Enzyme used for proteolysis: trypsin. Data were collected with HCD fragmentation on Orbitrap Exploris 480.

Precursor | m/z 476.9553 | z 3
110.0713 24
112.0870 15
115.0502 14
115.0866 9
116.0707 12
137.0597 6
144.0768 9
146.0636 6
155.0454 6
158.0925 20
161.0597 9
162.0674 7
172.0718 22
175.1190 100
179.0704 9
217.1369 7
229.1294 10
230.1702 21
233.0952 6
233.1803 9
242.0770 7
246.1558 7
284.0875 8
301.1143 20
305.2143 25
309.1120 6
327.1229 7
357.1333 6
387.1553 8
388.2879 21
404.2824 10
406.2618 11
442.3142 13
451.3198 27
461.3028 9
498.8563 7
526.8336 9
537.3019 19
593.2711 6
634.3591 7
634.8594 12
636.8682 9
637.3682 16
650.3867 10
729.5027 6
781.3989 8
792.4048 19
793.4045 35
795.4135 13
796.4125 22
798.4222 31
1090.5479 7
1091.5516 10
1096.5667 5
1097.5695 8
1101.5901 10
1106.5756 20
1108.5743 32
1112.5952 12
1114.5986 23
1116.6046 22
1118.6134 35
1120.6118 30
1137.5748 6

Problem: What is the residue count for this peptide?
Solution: It has 7 residues.

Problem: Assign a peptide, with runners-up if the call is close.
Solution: (+304.21)-VK(+304.21)DTMAR
Confidence in the match: 0.99

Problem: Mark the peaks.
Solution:
* 112.0870 = immonium R-NH3
* 158.0925 = y1-NH3
* 175.1190 = y1
* 229.1294 = y2-NH3
* 246.1558 = y2
* 305.2143 = intact tag
* 404.2824 = b1
* 526.8336 = b4 2+
* 593.2711 = y5

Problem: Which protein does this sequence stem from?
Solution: Structural maintenance of chromosomes protein 3 (SMC3, Q9UQE7), residues 873 to 879.

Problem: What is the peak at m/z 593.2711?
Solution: mz=593.2711; ion=y5; description=the last 5 residues (DTMAR), charge 1+

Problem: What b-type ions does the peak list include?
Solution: b1 and b4.